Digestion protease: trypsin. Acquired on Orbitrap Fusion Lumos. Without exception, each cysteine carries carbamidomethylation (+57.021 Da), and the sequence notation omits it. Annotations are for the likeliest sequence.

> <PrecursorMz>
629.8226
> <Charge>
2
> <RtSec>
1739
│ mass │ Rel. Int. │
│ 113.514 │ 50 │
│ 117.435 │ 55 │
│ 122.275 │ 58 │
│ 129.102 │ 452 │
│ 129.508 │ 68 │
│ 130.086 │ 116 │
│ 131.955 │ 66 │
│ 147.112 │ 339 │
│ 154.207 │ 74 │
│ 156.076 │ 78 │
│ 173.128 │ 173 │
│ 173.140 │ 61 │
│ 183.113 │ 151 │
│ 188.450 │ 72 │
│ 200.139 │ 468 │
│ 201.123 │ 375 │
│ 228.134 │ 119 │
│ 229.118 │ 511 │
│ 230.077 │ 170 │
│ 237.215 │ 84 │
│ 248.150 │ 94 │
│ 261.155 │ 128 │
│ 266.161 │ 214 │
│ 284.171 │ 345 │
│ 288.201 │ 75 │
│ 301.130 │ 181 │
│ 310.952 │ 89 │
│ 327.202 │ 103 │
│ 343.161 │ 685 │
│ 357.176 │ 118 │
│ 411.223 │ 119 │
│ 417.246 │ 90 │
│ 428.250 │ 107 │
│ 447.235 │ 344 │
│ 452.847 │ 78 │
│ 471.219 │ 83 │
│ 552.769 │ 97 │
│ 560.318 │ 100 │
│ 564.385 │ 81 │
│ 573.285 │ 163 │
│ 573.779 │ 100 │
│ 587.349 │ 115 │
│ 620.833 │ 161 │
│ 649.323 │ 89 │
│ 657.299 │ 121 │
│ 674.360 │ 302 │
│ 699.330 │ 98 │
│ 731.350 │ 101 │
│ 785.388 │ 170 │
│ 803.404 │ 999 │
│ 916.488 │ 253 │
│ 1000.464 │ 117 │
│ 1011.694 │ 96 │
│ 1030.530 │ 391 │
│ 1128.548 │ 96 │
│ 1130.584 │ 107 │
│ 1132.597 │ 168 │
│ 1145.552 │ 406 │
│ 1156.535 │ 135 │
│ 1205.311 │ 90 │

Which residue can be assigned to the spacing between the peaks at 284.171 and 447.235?
The distance between the peaks is 163.064, which fits the residue mass of tyrosine (Y), 163.063.

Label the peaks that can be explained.
m/z 147.112: y1
m/z 284.171: y2
m/z 447.235: y3
m/z 560.318: y4
m/z 674.360: y5
m/z 803.404: y6
m/z 916.488: y7
m/z 1030.530: y8
m/z 1145.552: y9
m/z 573.285: y9++
m/z 229.118: b2
m/z 343.161: b3
m/z 699.330: b6
m/z 129.102: y1-H2O
m/z 130.086: y1-NH3
m/z 266.161: y2-H2O
m/z 785.388: y6-H2O
m/z 201.123: a2
m/z 200.139: int NI-CO
m/z 228.134: int NI
m/z 230.077: int DN
m/z 301.130: int YH
m/z 357.176: int NIE
m/z 471.219: int NIEN

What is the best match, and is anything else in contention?
1. IDNIENIYHK, probability 99%

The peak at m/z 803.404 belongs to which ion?
The annotation at m/z 803.404 is y6, which stands for the last 6 residues (ENIYHK), charge 1+.